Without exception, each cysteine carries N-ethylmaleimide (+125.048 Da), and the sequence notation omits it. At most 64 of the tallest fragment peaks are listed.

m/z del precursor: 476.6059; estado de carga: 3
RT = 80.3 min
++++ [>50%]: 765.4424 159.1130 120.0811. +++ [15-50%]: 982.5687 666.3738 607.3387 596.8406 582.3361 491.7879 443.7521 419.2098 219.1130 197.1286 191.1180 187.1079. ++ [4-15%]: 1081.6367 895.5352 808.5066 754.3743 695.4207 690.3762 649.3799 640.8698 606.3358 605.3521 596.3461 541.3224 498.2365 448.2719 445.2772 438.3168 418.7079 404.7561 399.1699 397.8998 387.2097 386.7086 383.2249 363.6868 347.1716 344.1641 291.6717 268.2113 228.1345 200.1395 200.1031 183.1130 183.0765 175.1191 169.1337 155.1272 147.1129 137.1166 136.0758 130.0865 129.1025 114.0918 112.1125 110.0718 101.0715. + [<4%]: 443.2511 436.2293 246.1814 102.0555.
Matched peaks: 147.1129 -> y1 +K | 246.1814 -> y2 +V | 445.2772 -> y4 +AQ | 582.3361 -> y5 +H | 291.6717 -> y5^2 | 695.4207 -> y6 +I | 808.5066 -> y7 +L | 404.7561 -> y7^2 | 895.5352 -> y8 +S | 448.2719 -> y8^2 | 982.5687 -> y9 +S | 491.7879 -> y9^2 | 1081.6367 -> y10 +V | 541.3224 -> y10^2 | 605.3521 -> y11^2 +Q | 640.8698 -> y12^2 +A | 219.1130 -> b2 +FA | 347.1716 -> b3 +Q | 129.1025 -> y1-H2O | 130.0865 -> y1-NH3 | 596.3461 -> y11-H2O^2 | 596.8406 -> y11-NH3^2 | 191.1180 -> a2 | 159.1130 -> internal VS-CO | 187.1079 -> internal VS | 200.1031 -> internal AQ | 200.1395 -> internal QV-CO | 228.1345 -> internal QV | 436.2293 -> internal HAQV | 101.0715 -> Q immonium | 110.0718 -> H immonium | 120.0811 -> F immonium
Best hit: FAQVSSLIHAQVK - near certain, 99%
Elemental formula: C65H106N18O18
Monoisotopic mass: 1426.7932 Da
Cleavages seen: 11 of 12
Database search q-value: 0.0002
Protein match: Vacuolar protein sorting 33B (Vps33B, Q9VBR1)
Protein's organism: Drosophila melanogaster
Observed mass: 1426.796 Da
Order taken from the database: A10-Q11

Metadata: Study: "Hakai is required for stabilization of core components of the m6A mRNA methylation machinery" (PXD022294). Taxonomy: Drosophila melanogaster. Conditions of this sample: strain: S2R+; material: cells; silac mix: Hakai knockdown (heavy) vs lacZ control knockdown (light), forward. The protease here was trypsin. These are HCD spectra acquired on Q Exactive Plus.